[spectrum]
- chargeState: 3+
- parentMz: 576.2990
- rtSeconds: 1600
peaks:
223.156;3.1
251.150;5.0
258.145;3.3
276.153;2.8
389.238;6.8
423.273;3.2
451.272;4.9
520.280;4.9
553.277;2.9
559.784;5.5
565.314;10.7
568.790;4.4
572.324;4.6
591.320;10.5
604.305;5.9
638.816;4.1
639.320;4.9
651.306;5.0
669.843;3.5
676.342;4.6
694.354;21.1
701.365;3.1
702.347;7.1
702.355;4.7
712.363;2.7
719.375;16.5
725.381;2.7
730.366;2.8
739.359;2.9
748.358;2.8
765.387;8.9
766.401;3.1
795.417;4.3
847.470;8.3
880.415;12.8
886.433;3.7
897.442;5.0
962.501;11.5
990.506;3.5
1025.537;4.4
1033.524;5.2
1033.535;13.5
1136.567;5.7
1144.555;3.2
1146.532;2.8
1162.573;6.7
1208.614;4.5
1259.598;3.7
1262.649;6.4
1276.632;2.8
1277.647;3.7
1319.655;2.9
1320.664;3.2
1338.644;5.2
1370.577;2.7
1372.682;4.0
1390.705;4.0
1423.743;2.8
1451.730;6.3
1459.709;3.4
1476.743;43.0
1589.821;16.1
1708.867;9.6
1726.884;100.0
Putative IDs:
1) HISINEADKQAMLEK: 99%
PTMs: none; Molecular formula: C73H123N21O25S; Precursor error: +1.9 ppm; Explained intensity: 82%; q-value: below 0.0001; Observed mass: 1725.875 Da; Order not shown by the fragments: S3-I4, E14-K15
Identified fragments: [(223.16, "a2"), (251.15, "b2"), (258.15, "y2-H2O"), (276.15, "y2"), (389.24, "y3"), (423.27, "a4"), (451.27, "b4"), (520.28, "y4"), (559.78, "b10-H2O²⁺"), (565.31, "b5"), (568.79, "b10²⁺"), (591.32, "y5"), (604.31, "b11²⁺"), (638.82, "y11²⁺"), (639.32, "y11²⁺ isotope"), (676.34, "b6-H2O"), (694.35, "b6"), (701.37, "y6-H2O"), (702.35, "y6-NH3"), (719.38, "y6"), (730.37, "y13-NH3²⁺"), (748.36, "b7-NH3"), (765.39, "b7"), (795.42, "y14²⁺"), (847.47, "y7"), (880.42, "b8"), (962.50, "y8"), (990.51, "b9-H2O"), (1033.54, "y9"), (1136.57, "b10"), (1144.56, "y10-H2O"), (1162.57, "y10"), (1259.60, "y11-NH3"), (1276.63, "y11"), (1338.64, "b12"), (1372.68, "y12-NH3"), (1423.74, "a13"), (1451.73, "b13"), (1459.71, "y13-NH3"), (1476.74, "y13"), (1589.82, "y14"), (1726.88, "parent")]

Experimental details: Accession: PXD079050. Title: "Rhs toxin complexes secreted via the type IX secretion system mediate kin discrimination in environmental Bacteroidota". The specimen is from Chryseobacterium nematophagum. Experimental condition: material: culture supernatant (secreted proteins); time: overnight culture; extract: TCA precipitation. enzyme=trypsin. Instrument for these spectra: timsTOF HT.